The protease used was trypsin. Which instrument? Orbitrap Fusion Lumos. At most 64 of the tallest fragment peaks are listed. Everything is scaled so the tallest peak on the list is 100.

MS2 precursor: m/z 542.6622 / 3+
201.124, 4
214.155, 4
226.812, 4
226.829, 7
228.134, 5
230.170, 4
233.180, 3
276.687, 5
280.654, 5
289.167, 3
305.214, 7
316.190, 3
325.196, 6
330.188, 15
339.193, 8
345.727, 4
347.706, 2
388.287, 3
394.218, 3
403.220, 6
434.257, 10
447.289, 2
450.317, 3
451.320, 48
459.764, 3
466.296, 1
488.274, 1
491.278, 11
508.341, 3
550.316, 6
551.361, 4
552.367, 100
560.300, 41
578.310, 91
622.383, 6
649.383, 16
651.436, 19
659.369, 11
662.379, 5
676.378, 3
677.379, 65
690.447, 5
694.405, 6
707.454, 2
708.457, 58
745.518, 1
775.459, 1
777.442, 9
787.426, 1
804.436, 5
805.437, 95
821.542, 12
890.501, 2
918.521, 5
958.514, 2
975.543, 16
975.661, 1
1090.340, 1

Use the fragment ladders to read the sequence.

Neutral mass 1624.965 Da (precursor m/z 542.6622, 3+).

y series (read from the C-terminus; start 19.018, water plus a proton):
y1 451.320: +432.302 = K(+304.21)
y2 552.367: +101.047 = T
y3 651.436: +99.069 = V
y4 708.457: +57.021 = G
y5 821.542: +113.085 = L/I
From the last y ion to the whole peptide (MH+): 804.43 = an unresolved gap

Beginning at a proton (1.007), read the b ions from the N-terminus:
b1 434.257: +433.250 = E with the terminal +304.21
b2 491.278: +57.021 = G
b3 578.310: +87.032 = S
b4 677.379: +99.069 = V
b5 805.437: +128.058 = Q
b6 918.521: +113.084 = L/I
b7 975.543: +57.022 = G
From the end of the b ladder to the whole peptide (MH+, less water): 632.42 = an unresolved gap

The match is the peptide (tmtpro)-EGSVQIGVTK(tmtpro). Its calculated mass is 1624.965 Da. The masses do not tell L from I, so that choice is not read from the ladders.

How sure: secure
Ions assigned: 451.32 y1; 552.37 y2; 276.69 y2++; 651.44 y3; 708.46 y4; 821.54 y5; 434.26 b1; 491.28 b2; 578.31 b3; 677.38 b4; 805.44 b5; 918.52 b6; 975.54 b7; 690.45 y4-H2O; 345.73 y4-H2O++; 466.30 y6-H2O++; 560.30 b3-H2O; 659.37 b4-H2O; 787.43 b5-H2O; 958.51 b7-NH3; 550.32 a3; 649.38 a4; 777.44 a5; 201.12 VT internal; 228.13 VQ internal; 305.21 intact tag